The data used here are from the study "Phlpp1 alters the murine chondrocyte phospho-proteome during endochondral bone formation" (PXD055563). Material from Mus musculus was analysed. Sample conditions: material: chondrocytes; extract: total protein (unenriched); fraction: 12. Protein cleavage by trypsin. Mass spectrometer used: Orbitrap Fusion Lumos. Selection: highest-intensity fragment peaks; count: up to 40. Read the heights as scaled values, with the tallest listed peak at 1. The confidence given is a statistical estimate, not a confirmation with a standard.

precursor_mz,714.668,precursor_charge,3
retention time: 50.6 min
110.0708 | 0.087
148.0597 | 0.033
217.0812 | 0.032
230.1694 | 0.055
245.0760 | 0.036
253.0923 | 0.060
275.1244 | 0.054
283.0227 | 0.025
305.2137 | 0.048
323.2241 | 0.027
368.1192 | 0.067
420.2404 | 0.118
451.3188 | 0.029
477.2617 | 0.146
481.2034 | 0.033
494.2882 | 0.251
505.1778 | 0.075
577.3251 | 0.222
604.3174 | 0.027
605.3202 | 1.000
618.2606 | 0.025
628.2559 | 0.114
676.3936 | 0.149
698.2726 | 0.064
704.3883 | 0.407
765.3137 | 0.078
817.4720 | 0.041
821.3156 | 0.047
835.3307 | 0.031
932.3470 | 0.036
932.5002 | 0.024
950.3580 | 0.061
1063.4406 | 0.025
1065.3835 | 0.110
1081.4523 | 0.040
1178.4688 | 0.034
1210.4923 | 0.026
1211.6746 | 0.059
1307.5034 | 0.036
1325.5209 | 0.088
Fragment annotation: {"148.0597": "y1", "628.2559": "y5", "765.3137": "y6", "1081.4523": "y9", "1210.4923": "y10", "1325.5209": "y11", "420.2404": "b1", "477.2617": "b2", "605.3202": "b3", "704.3883": "b4", "817.4720": "b5", "932.5002": "b6", "1063.4406": "y9-H2O", "1307.5034": "y11-H2O", "577.3251": "a3", "676.3936": "a4", "217.0812": "internal-N[Deamidated]E-CO", "245.0760": "internal-N[Deamidated]E", "253.0923": "internal-HD", "275.1244": "internal-HH", "368.1192": "internal-HDD", "481.2034": "internal-HDDL", "505.1778": "internal-HHDD", "110.0708": "H immonium", "305.2137": "tag ion"}
Candidate: [TMTpro]-DGQVIN[Deamidated]ETSQHHDDLE (prob. 99%)
Modifications: a TMTpro tag on the N-terminus and deamidation on N6; Chemical formula: C82[13C]7H137N23[15N]2O36; Calculated monoisotopic mass: 2140.9834 Da; Backbone bonds with an ion: 10 of 15; From protein: Vimentin (Vim, P20152); Residues: 451-466; Protein's organism: Mus musculus